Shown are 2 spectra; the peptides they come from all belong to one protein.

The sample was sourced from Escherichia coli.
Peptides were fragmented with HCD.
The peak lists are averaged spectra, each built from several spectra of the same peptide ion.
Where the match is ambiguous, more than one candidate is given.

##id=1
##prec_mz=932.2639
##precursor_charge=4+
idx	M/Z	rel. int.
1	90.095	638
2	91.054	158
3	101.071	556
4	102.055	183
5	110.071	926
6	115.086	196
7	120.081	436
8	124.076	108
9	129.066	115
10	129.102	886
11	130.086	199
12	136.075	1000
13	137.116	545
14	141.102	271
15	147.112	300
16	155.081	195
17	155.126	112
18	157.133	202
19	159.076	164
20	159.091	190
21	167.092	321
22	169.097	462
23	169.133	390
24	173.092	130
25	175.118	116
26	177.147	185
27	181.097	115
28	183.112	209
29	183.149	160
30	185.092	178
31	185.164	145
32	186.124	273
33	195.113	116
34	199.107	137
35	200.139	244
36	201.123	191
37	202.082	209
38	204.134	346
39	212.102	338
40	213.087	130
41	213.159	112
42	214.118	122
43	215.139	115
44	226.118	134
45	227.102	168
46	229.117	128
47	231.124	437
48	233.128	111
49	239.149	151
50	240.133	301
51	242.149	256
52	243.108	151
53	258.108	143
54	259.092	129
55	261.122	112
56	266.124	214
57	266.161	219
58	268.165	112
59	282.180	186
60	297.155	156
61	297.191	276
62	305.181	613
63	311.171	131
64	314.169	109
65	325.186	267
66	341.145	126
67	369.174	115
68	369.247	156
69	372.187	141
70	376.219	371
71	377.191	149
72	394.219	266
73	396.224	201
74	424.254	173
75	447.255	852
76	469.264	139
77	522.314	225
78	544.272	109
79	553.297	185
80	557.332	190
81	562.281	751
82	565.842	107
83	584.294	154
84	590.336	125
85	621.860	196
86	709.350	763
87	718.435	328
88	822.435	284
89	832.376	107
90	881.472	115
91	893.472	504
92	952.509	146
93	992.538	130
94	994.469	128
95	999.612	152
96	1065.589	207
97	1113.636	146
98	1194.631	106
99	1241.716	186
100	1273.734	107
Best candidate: KHQKPVPALNQPGGIVEKEAAIQVSNVAIFN[+0.9840]AATGK
Estimated confidence: very high, 99%
Peaks accounted for:
101.07 Imm-Q
102.06 Imm-E
110.07 Imm-H
120.08 Imm-F
129.10 y1-H2O
130.09 y1-NH3
147.11 y1
186.12 y2-H2O
204.13 y2
212.10 int(PGG)
258.11 int(N[+0.9840]AA)
266.16 b2
268.17 int(VPA)
282.18 int(PAL)
305.18 y3
325.19 int(PGGI)
372.19 int(SNVA)
376.22 y4
377.19 b3-NH3
394.22 b3
396.22 int(PALN)
424.25 int(PGGIV)
447.26 y5
522.31 b4
544.27 y6-H2O
553.30 int(PGGIVE)
557.33 b10^2
562.28 y6
709.35 y7
718.44 b6
822.44 y8
893.47 y9
992.54 y10
999.61 b9
1194.63 y24^2
1241.72 b11

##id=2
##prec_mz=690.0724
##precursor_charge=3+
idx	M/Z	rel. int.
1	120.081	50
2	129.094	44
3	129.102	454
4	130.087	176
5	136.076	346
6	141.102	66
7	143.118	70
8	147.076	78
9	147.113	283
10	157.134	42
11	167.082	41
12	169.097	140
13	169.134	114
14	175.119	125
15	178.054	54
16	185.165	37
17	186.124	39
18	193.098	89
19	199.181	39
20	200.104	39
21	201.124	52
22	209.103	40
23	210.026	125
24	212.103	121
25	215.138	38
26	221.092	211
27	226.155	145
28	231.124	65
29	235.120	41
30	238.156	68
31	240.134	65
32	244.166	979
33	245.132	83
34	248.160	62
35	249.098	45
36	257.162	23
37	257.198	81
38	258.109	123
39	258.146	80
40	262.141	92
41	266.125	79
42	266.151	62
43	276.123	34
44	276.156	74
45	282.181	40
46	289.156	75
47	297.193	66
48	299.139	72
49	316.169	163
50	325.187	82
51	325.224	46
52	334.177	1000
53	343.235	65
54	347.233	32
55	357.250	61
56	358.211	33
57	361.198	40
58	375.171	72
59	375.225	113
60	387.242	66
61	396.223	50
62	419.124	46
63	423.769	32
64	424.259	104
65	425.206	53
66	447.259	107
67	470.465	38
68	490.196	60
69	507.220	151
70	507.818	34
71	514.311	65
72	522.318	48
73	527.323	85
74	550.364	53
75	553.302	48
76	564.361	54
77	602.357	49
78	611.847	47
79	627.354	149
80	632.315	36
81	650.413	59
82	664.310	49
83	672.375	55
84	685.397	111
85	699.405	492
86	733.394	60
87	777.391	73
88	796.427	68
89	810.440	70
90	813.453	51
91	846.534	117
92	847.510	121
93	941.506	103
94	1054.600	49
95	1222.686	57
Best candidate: KKHQKPVPALNQPGGIVEK
Estimated confidence: very high, 99%
Peaks accounted for:
129.10 b2^2
130.09 y1-NH3
147.11 y1
212.10 int(PGG)
257.20 b2
258.15 y2-H2O
276.16 y2
282.18 int(PAL)
325.19 int(PGGI)
325.22 int(KPV)
375.23 y3
396.22 int(PALN)
423.77 b7^2
424.26 int(PGGIV)
507.82 b9^2
522.32 b4
527.32 y5-H2O
553.30 int(PGGIVE)
564.36 b10^2
602.36 y6
611.85 y12^2
650.41 b5
699.41 y7
810.44 y8-NH3
846.53 b7
847.51 b16^2
941.51 y9
1054.60 y10
1222.69 y12

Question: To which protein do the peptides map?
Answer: Large ribosomal subunit protein uL24 (rplX, P60624).

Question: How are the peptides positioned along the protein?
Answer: KKHQKPVPALNQPGGIVEK (43-61), KHQKPVPALNQPGGIVEKEAAIQVSNVAIFNAATGK (44-79).

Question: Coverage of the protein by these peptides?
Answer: The peptides include 37 of the 104 residues of the protein (36%).